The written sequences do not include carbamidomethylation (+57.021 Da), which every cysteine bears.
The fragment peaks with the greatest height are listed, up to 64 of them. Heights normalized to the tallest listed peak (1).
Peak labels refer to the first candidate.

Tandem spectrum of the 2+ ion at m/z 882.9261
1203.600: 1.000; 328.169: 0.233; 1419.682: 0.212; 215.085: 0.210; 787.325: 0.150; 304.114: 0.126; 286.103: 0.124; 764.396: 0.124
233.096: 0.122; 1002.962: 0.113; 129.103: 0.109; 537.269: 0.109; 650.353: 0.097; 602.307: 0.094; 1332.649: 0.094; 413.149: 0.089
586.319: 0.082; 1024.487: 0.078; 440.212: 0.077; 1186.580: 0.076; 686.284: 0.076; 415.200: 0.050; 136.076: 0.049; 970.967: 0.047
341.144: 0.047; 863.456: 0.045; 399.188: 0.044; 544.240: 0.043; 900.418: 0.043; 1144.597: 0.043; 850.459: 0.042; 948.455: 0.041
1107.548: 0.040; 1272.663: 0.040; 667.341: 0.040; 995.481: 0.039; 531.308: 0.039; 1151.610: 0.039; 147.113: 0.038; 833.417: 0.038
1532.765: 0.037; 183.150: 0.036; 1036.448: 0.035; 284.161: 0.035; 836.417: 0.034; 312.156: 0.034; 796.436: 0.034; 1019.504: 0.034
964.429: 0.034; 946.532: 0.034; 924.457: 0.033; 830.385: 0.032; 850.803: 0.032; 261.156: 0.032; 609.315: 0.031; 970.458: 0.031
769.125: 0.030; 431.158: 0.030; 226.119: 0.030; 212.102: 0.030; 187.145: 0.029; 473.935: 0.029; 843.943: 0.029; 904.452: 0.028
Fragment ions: 129.103 y1-H2O | 147.113 y1 | 212.102 int. PN | 215.085 b2-H2O | 233.096 b2 | 261.156 y2 | 328.169 b3-H2O | 341.144 int. EPN | 415.200 b4-H2O | 440.212 int. PNEV | 537.269 y4 | 544.240 b5-H2O | 602.307 y10^2+ | 650.353 y5 | 667.341 int. PNEVNL | 764.396 y6 | 1186.580 y10-NH3 | 1203.600 y10 | 1332.649 y11 | 1419.682 y12 | 1532.765 y13
Call: MTLSEPNEVNLFENK (99%)
Modifications: none | Calculated monoisotopic mass: 1763.8400 Da | Error: -1.3 ppm | Intensity explained: 58% | Taxon: Homo sapiens | Neutral mass: 1763.838 Da | Residues the ladder does not order: M1-T2, P6-V9, F12-E13

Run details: The analysed material came from Homo sapiens. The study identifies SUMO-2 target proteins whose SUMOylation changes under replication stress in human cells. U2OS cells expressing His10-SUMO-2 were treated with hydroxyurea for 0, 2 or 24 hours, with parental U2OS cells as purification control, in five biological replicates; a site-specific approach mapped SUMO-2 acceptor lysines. Experimental condition: strain: U2OS; treatment: untreated; time: 0 h; extract: His10-SUMO-2 conjugate purification (denaturing). Digestion: trypsin. For these spectra the fragmentation method was HCD.